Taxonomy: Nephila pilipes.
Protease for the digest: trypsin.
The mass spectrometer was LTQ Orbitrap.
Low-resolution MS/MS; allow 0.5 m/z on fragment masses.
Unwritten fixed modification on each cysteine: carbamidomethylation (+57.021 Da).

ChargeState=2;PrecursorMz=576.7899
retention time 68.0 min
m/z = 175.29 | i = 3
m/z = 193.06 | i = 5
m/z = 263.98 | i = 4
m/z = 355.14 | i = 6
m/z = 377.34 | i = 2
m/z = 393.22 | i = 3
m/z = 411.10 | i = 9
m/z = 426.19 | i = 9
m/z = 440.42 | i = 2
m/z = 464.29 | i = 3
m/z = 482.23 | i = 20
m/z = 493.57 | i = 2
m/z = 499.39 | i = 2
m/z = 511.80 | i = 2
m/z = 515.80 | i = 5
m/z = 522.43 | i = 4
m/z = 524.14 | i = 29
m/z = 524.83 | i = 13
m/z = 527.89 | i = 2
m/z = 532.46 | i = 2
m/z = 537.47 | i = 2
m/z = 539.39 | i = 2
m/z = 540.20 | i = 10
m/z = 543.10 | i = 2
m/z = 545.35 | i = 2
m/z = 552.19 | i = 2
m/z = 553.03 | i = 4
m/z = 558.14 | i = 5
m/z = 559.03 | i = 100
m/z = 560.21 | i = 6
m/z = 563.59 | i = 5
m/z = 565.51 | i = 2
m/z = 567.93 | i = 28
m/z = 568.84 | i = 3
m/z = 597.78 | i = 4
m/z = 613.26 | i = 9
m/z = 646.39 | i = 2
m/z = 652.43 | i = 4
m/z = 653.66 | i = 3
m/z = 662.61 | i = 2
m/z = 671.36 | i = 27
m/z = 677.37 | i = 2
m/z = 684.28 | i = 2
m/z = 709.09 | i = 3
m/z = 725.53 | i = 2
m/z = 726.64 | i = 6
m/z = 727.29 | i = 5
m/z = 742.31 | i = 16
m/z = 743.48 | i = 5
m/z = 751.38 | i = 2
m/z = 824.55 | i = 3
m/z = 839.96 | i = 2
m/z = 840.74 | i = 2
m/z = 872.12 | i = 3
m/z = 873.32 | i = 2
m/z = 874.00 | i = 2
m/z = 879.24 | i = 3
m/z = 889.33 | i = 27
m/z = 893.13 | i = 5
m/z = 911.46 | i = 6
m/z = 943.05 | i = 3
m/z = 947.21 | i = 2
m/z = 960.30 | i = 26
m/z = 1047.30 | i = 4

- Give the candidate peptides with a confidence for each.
  LQALNMAFASS
Probability correct: 99%
Competing matches: none found

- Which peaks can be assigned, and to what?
  193.06 y2+
263.98 y3+
393.22 y4-H2O+
411.10 y4+
426.19 b4+
464.29 y5-H2O+
482.23 y5+
540.20 b5+
567.93 p-H2O++
613.26 y6+
671.36 b6+
727.29 y7+
742.31 b7+
743.48 b7+ M+1
889.33 b8+
911.46 y9+
960.30 b9+
1047.30 b10+